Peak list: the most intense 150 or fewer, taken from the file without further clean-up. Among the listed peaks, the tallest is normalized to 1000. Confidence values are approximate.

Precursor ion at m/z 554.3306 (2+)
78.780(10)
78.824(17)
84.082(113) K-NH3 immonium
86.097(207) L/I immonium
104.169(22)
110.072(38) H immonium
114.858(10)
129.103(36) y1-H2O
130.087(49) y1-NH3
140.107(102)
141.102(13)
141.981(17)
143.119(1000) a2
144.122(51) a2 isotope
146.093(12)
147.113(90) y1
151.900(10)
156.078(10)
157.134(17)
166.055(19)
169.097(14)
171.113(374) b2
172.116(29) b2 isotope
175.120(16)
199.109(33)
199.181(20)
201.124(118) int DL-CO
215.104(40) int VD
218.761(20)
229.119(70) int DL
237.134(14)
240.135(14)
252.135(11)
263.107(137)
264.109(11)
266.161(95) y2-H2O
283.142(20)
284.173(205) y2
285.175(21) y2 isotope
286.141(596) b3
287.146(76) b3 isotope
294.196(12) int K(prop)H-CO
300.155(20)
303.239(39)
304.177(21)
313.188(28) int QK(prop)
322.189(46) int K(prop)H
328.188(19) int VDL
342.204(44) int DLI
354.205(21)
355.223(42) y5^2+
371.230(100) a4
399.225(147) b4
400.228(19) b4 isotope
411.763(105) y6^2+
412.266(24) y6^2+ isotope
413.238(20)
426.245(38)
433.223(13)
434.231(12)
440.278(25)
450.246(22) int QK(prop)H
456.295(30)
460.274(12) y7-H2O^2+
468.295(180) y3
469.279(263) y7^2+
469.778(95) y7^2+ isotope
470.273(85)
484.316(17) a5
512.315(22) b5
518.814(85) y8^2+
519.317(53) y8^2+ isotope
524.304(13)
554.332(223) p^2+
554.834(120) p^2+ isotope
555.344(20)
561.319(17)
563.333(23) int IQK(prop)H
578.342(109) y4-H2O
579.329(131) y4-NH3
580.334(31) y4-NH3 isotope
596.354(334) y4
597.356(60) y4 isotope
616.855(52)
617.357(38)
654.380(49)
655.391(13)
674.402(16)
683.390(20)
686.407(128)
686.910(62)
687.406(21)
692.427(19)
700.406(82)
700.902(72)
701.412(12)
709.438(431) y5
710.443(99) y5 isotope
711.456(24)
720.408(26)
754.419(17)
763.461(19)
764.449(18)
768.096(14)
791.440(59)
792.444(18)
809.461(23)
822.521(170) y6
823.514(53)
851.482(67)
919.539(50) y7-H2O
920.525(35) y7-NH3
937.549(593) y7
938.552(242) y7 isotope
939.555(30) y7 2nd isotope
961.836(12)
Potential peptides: {"AVDLIQK(prop)HK": "probable"}
Formula: C50H86N14O14 | Theoretical neutral mass: 1106.6448 Da | Precursor error: +1.7 ppm | Bond coverage: 8 of 8 | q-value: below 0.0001 | Source protein: Flap endonuclease 1 (FEN1, P39748) | Order not fixed by the main ion series: none

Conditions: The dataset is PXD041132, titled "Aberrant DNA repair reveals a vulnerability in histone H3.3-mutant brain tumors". The material is from Homo sapiens. The sample: strain: U2OS; material: cells (histone gel bands from total extract). Peptides were generated by digestion with trypsin. Fragmentation: HCD; instrument: Q Exactive HF.